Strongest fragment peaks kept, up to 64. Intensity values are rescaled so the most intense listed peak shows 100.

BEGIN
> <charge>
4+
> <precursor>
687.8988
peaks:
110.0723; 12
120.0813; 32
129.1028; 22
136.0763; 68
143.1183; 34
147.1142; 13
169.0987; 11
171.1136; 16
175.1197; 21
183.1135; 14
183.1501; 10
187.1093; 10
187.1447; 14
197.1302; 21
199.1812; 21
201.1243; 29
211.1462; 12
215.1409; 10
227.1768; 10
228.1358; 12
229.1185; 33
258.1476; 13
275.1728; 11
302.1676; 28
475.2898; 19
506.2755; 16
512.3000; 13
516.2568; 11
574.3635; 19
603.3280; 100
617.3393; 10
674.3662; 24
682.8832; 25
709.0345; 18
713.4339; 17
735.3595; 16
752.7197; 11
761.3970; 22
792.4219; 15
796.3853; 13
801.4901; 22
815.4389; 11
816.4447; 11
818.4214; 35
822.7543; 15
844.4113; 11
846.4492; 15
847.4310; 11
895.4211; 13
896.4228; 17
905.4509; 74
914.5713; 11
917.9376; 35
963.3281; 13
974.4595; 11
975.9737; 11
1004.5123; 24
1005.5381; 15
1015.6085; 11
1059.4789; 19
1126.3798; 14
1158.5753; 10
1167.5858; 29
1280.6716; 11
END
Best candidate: [Acetyl]-KLKQEVSPALNNLQQTLNIVTVQK (0.35)
Observed mass: 2747.566 Da
Identified fragments:
mz,ion
143.1183,a1
682.8832,b12²⁺
674.3662,b12-NH3²⁺
129.1028,y1-H2O
801.4901,y7
475.2898,y4
574.3635,y5
171.1136,b1
512.3000,b9²⁺
147.1142,y1
258.1476,y2-NH3
275.1728,y2
914.5713,y8
1015.6085,y9
617.3393,b11-NH3²⁺

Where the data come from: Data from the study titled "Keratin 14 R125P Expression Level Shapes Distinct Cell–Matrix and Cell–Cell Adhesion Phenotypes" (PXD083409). Organism: Homo sapiens. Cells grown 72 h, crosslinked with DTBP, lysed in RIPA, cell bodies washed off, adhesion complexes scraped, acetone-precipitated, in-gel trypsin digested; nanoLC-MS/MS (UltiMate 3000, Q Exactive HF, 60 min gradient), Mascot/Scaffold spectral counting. Sample conditions: material: integrin adhesion complexes from keratinocytes; time: 72 h culture; extract: DTBP-crosslinked integrin adhesion complex isolation, in-gel trypsin digestion. Peptides were produced with trypsin as the protease. Instrument for these spectra: Q Exactive HF.